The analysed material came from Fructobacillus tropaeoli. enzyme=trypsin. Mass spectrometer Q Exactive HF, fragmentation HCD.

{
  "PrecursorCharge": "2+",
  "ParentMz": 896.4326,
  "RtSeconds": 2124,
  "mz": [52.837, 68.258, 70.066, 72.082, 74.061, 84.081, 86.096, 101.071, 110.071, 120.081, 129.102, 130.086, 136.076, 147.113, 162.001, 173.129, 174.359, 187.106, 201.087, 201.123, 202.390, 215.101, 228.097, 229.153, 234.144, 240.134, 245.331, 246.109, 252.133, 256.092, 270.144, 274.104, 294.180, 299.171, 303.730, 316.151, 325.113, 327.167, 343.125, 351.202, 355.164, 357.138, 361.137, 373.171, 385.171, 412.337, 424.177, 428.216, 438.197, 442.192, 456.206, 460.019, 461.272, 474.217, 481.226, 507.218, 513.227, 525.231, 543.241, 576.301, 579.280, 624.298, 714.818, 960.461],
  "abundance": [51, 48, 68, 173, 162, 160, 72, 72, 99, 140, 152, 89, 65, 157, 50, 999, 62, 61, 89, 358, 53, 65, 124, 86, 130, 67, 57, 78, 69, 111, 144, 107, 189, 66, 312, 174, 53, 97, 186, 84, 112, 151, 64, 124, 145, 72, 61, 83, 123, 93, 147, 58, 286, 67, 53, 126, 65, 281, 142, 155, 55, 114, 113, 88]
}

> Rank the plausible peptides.
TVDGTSVATPTADDGGISK (confidence 0.99)

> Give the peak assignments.
173.129	a2
201.123	b2
461.272	y5
316.151	b3
72.082	immonium V
74.061	a1
84.081	immonium K-NH3
147.113	y1
576.301	y6
129.102	y1-H2O
456.206	b5-H2O
385.171	PTAD internal
270.144	ATP internal
543.241	b6-H2O
234.144	y2
373.171	b4
228.097	GTS-H2O internal
355.164	b4-H2O
256.092	DGT-H2O internal
274.104	DGT internal
130.086	y1-NH3
960.461	y10
246.109	GTS internal
86.096	immonium L/I
252.133	ATP-H2O internal
70.066	immonium P
474.217	b5
215.101	VD internal
361.137	DGTS internal
187.106	SV internal